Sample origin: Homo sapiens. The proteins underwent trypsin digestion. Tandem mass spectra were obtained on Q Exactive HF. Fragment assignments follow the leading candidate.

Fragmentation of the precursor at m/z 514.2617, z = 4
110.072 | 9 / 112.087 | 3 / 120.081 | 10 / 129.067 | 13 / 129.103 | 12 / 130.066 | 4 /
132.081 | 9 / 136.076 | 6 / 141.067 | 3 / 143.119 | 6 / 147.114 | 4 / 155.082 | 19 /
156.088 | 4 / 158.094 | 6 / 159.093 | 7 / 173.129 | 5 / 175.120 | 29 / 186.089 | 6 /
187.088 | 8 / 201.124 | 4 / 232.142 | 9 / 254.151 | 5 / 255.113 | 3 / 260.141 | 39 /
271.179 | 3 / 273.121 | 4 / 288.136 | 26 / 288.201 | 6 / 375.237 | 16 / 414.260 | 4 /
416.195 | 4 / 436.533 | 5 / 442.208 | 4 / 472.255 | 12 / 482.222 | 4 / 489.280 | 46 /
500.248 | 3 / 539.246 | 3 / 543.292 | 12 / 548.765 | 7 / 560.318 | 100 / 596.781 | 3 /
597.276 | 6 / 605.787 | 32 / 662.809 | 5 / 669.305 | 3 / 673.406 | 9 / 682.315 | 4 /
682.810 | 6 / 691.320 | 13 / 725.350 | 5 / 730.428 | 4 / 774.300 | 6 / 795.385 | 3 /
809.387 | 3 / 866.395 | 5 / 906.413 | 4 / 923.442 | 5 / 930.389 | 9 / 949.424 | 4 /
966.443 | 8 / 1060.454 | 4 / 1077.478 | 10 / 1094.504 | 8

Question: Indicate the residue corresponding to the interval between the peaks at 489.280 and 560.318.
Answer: Gap: 71.038 | Match: alanine (A) | Residue mass: 71.037

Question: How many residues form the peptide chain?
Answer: 18 residues long.

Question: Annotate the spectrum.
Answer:
110.072 → H immonium
112.087 → R-NH3 immonium
158.094 → y1-NH3
159.093 → W immonium
173.129 → int. SI-CO
175.120 → y1
186.089 → int. QG
201.124 → int. SI
255.113 → int. ANS-H2O
260.141 → a2
271.179 → y2-NH3
273.121 → int. ANS
288.136 → b2
288.201 → y2
375.237 → y3
416.195 → b3
442.208 → b11^3
472.255 → y4-NH3
489.280 → y4
543.292 → y5-NH3
548.765 → b9^2
560.318 → y5
596.781 → b10-H2O^2
597.276 → b10-NH3^2
605.787 → b10^2
662.809 → b11^2
673.406 → y6
682.315 → b12-H2O^2
682.810 → b12-NH3^2
691.320 → b12^2
730.428 → y7

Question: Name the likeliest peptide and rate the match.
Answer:
1) TWQKTHQGENNGLANSIR (prob. 99%)

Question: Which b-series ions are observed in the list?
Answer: b2, b3, b9, b10, b11 and b12.

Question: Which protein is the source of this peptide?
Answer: Laminin subunit alpha-3 (LAMA3, Q16787), residues 2008 to 2025.

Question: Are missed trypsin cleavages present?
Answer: 1 missed: after K4.

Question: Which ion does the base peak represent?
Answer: mz=560.318; ion=y5; description=the last 5 residues (ANSIR), charge 1+